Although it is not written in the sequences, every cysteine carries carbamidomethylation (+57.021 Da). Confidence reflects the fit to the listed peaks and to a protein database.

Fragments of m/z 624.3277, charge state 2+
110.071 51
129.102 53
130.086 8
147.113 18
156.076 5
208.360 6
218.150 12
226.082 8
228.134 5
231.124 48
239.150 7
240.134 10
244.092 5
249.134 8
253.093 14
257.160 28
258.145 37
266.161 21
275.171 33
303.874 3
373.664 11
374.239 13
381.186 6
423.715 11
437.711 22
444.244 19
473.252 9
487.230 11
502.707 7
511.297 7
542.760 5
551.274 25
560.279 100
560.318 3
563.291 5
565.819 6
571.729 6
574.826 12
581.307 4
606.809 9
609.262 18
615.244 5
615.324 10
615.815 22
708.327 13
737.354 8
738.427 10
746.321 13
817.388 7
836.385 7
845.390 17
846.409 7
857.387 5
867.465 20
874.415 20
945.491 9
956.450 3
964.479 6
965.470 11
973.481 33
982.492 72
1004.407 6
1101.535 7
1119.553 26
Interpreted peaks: 110.071 (imm H), 129.102 (y1-H2O), 130.086 (y1-NH3), 147.113 (y1), 228.134 (internal-IN), 249.134 (b2-NH3), 253.093 (internal-HD), 257.160 (y2-H2O), 258.145 (y2-NH3), 266.161 (b2), 275.171 (y2), 374.239 (y3), 381.186 (b3), 437.711 (b7^2), 511.297 (y4), 542.760 (b9-NH3^2), 551.274 (b9^2), 560.279 (y9^2), 615.324 (precursor-H2O^2), 615.815 (precursor-NH3^2), 737.354 (b6), 738.427 (y6), 857.387 (b7-NH3), 867.465 (y7), 874.415 (b7), 945.491 (a8), 956.450 (b8-NH3), 964.479 (y8-H2O), 965.470 (y8-NH3), 973.481 (b8), 982.492 (y8), 1101.535 (b9), 1119.553 (y9)
Candidate peptides: {"KHDEINHVQK": "firm"}
Mods: none
Formula: C53H86N18O17
Calculated mass: 1246.6418 Da
Cleavages seen: 8 of 9
Taxon: Homo sapiens

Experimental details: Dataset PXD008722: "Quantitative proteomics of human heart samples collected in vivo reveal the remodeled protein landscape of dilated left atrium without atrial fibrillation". The sample comes from Homo sapiens. Recorded for this sample: material: right atrium biopsy; clinical group: mitral valve regurgitation; fraction: 8. The digest was prepared with trypsin. Instrument = Q Exactive; fragmentation = HCD.